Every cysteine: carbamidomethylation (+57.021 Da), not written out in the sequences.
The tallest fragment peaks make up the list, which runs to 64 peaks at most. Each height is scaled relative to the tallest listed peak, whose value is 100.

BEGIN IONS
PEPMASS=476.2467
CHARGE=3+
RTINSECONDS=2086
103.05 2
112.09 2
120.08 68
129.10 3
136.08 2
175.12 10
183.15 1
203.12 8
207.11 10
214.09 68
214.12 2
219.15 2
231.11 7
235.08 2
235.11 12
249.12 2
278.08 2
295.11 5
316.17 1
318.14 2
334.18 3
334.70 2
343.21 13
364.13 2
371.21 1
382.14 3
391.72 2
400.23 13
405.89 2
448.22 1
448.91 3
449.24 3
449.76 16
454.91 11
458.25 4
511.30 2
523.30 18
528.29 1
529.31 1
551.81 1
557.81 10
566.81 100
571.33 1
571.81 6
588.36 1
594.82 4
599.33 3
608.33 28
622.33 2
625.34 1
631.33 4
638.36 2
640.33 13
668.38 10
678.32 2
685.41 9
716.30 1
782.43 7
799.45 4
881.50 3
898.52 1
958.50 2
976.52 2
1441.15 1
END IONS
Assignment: FM(ox)SFVNPLSGRR
Assignment confidence: almost certain
Chemical formula: C63H99N19O17S | Precursor error: -0.3 ppm | From protein: Myozenin-2 (MYOZ2, Q9NPC6) | Protein positions: 219-230
Matched peaks: [(175.12, "y(1)"), (588.36, "y(5)"), (685.41, "y(6)"), (343.21, "y(6) 2+"), (799.45, "y(7)"), (400.23, "y(7) 2+"), (898.52, "y(8)"), (449.76, "y(8) 2+"), (523.30, "y(9) 2+"), (566.81, "y(10) 2+"), (640.33, "y(11) 2+"), (295.11, "b(2)"), (382.14, "b(3)"), (371.21, "y(3)-NH3"), (458.25, "y(4)-NH3"), (571.33, "y(5)-NH3"), (668.38, "y(6)-NH3"), (334.70, "y(6)-NH3 2+"), (782.43, "y(7)-NH3"), (391.72, "y(7)-NH3 2+"), (881.50, "y(8)-NH3"), (557.81, "y(10)-H2O 2+"), (608.33, "y(11)-CH4SO 2+"), (631.33, "y(11)-H2O 2+"), (231.11, "b(2)-CH4SO"), (318.14, "b(3)-CH4SO"), (364.13, "b(3)-H2O"), (678.32, "b(6)-CH4SO"), (454.91, "prec-CH4SO 3+"), (207.11, "int(SF-CO)"), (214.12, "int(VN)"), (235.08, "int(M(ox)S)"), (235.11, "int(SF)"), (316.17, "int(SFV-H2O)"), (334.18, "int(SFV)"), (448.22, "int(SFVN)"), (511.30, "int(PLSGR)"), (112.09, "Imm-R-NH3"), (120.08, "Imm-F")]

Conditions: The sample material stems from Homo sapiens. Recorded for this sample: material: right atrium biopsy; clinical group: mitral valve regurgitation; fraction: 8. The peptides result from digestion with trypsin. Spectra from Q Exactive, fragmentation method HCD.